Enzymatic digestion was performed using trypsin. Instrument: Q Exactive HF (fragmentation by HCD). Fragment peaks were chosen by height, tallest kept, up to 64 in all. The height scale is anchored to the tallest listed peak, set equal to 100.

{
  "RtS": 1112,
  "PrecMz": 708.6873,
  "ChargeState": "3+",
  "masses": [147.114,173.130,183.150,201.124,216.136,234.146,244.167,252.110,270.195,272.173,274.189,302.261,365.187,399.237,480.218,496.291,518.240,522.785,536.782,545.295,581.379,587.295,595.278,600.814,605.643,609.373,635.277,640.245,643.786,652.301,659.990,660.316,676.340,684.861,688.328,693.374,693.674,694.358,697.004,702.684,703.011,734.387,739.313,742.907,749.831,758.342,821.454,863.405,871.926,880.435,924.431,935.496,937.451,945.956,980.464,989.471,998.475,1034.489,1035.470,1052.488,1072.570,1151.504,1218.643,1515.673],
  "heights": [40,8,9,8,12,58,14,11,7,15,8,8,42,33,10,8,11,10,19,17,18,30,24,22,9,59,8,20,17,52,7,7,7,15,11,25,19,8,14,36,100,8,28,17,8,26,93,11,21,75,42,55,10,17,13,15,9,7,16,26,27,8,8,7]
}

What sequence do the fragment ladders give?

Precursor m/z 708.6873, charge 3+, neutral mass 2123.040 Da.

y ions in order from the C-terminus, measured from water plus a proton (19.018):
y1 147.114: +128.096 = K
y2 234.146: +87.032 = S
y3 365.187: +131.041 = M
y4 480.218: +115.031 = D
y5 640.245: +160.027 = C(+57.02)
y6 739.313: +99.068 = V
y7 924.431: +185.118 = K(+57.02)
y8 1052.488: +128.057 = Q
y 1515.673: +463.185 = a gap, not read here
Step from the last y ion to MH+: 608.37 = a gap, not read here

b-ion series, N-terminus onward, starting at 1.007 (a proton):
b2 270.195: +269.188 = a gap (could be L/I + R, in either order)
b3 399.237: +129.042 = E
b4 496.291: +97.054 = P
b5 609.373: +113.082 = L/I
b7 821.454: +212.081 = a gap (could be D + P, in either order)
b8 935.496: +114.042 = N

Joining the ladders at b 935.496 and y 1052.488: 137.07 = H

What the steps support is [269.188 Da]EPL[212.081 Da]NHQK[Carbamidomethyl]VC[Carbamidomethyl]DMSK; they leave the rest open. Mass does not tell L from I, so L stands for either.

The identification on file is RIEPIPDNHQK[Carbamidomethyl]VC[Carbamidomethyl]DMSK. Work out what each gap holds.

RI accounts for the 269.188 gap (calc. 269.185).
PD accounts for the 212.081 gap (calc. 212.080).
Its calculated mass is 2123.025 Da, and the precursor gives 2123.040.

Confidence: 0.90
What each peak is: y1+ = 147.114 | y2+ = 234.146 | y3+ = 365.187 | y4+ = 480.218 | y5+ = 640.245 | y6+ = 739.313 | y7+ = 924.431 | y8+ = 1052.488 | y9++ = 595.278 | y10++ = 652.301 | y12+ = 1515.673 | y12++ = 758.342 | y14++ = 863.405 | b2+ = 270.195 | b3+ = 399.237 | b4+ = 496.291 | b5+ = 609.373 | b7+ = 821.454 | b8+ = 935.496 | b9++ = 536.782 | b10++ = 600.814 | b11++ = 693.374 | b12++ = 742.907 | b14++ = 880.435 | b15++ = 945.956 | b16++ = 989.471 | y2-H2O+ = 216.136 | y8-H2O+ = 1034.489 | y8-NH3+ = 1035.470 | y8-NH3++ = 518.240 | y10-NH3++ = 643.786 | y12-NH3++ = 749.831 | b11-NH3++ = 684.861 | b12-NH3++ = 734.387 | b14-NH3++ = 871.926 | b16-H2O++ = 980.464 | a5+ = 581.379 | parent-H2O+++ = 702.684 | parent-NH3+++ = 703.011 | int(NH) = 252.110